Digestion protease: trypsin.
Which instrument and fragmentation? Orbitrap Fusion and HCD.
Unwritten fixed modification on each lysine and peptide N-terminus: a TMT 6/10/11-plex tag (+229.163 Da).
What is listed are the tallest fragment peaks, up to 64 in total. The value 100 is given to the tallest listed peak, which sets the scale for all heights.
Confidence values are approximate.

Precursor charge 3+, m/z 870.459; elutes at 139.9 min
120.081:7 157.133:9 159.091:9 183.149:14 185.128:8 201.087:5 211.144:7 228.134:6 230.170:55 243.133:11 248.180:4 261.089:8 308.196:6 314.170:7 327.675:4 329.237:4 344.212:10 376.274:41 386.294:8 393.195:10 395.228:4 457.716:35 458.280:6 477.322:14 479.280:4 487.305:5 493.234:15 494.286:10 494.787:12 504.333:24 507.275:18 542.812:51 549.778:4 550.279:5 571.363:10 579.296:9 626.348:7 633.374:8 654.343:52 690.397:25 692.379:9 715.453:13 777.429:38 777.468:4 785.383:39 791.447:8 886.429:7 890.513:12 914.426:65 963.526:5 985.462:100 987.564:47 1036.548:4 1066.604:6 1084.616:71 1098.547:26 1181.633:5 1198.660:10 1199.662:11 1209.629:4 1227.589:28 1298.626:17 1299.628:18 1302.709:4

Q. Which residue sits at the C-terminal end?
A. Lysine, written K.

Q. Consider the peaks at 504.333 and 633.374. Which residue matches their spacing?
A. The interval measures 129.041 and matches glutamate (E), residue mass 129.043.

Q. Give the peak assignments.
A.
376.274: y1 +K
504.333: y2 +Q
633.374: y3 +E
690.397: y4 +G
777.429: y5 +S
890.513: y6 +L
987.564: y7 +P
494.286: y7^2
1084.616: y8 +P
542.812: y8^2
1198.660: y9 +N
344.212: b1 +N
507.275: b2 +Y
654.343: b3 +F
785.383: b4 +M
914.426: b5 +E
985.462: b6 +A
1098.547: b7 +L
1227.589: b8 +E
1298.626: b9 +A
487.305: y2-NH3
1066.604: y8-H2O
1181.633: y9-NH3
479.280: a2
626.348: a3
886.429: a5
157.133: internal AL-CO
183.149: internal PL-CO
185.128: internal AL
201.087: internal EA
211.144: internal PL
228.134: internal IN
243.133: internal LE
261.089: internal ME
308.196: internal PPL
314.170: internal EAL
395.228: internal PPLS
120.081: imm(F)
230.170: intact tag
494.787: y7^2+i
1199.662: y9+i
1299.628: b9+i

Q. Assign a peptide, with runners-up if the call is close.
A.
#1 NYFMEALEAINPPLSGEQK (very high, 99%)

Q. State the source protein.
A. Exocyst complex component 2 (Sec5, Q9VQQ9), residues 850 to 868.

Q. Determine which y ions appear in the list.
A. y1, y2, y3, y4, y5, y6, y7, y8 and y9.

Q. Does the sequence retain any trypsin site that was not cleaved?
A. No missed sites.

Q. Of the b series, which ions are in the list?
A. b1, b2, b3, b4, b5, b6, b7, b8 and b9.